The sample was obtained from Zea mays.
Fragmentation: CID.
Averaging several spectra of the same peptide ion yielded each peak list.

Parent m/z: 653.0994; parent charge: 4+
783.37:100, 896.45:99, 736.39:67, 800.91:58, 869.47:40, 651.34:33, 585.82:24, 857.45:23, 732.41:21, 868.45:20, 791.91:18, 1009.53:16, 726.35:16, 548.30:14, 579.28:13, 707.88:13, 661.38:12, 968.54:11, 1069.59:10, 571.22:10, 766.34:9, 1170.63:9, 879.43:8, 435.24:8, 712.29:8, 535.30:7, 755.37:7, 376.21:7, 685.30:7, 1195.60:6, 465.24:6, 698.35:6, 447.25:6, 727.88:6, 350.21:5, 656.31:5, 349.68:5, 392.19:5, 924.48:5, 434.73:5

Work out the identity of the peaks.
376.21  y3 +TQK
447.25  y4 +A
548.30  y5 +T
661.38  y6 +I
732.41  y7 +A
869.47  y8 +H
435.24  y8^2
968.54  y9 +V
1069.59  y10 +T
535.30  y10^2
1170.63  y11 +T
585.82  y11^2
651.34  y12^2 +M
707.88  y13^2 +L
736.39  y14^2 +G
800.91  y15^2 +E
857.45  y16^2 +I
350.21  b3 +VIH
465.24  b4 +D
579.28  b5 +N
726.35  b6 +F
783.37  b7 +G
392.19  b7^2
896.45  b8 +I
1009.53  b9 +I
1195.60  b11 +EG
727.88  y14-17^2
791.91  y15-18^2
766.34  b7-17
879.43  b8-17
698.35  a6
755.37  a7
868.45  a8

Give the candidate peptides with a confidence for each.
VIHDNFGIIEGLMTTVHAITATQK
P(correct): 0.99
Other possibilities: none